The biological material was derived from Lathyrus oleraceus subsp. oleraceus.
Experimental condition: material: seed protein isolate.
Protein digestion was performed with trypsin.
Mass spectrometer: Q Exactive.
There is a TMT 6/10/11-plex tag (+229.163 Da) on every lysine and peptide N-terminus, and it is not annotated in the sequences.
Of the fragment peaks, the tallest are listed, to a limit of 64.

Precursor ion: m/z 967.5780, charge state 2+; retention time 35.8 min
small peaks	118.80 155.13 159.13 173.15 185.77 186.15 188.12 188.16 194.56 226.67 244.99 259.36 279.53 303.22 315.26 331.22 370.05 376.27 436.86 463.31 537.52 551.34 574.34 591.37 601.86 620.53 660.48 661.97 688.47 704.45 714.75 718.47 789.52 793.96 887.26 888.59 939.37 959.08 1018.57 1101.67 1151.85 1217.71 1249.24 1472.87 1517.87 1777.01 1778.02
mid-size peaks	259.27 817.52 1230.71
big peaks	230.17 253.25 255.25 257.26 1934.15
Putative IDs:
* TKEVGQEIQSK [near certain]
Molecular formula: C76[13C]12H151N18[15N]3O26; Mass error: -2.0 ppm; Backbone bonds with an ion: 9 of 10; Protein match: Oleosin (KIW84_035287, A0A9D4Y0S6); Residues: 179-189; Organism: Pisum sativum; Neutral mass: 1933.141 Da; Residues the ladder does not order: G5-Q6
Matched peaks: 230.17 = whole tag; 303.22 = a1; 331.22 = b1; 376.27 = y1; 463.31 = y2; 551.34 = b6^2; 574.34 = y3-NH3; 591.37 = y3; 660.48 = a2; 688.47 = b2; 704.45 = y4; 789.52 = a3; 793.96 = y10-NH3^2; 817.52 = b3; 1018.57 = y7; 1101.67 = b6; 1230.71 = b7; 1934.15 = precursor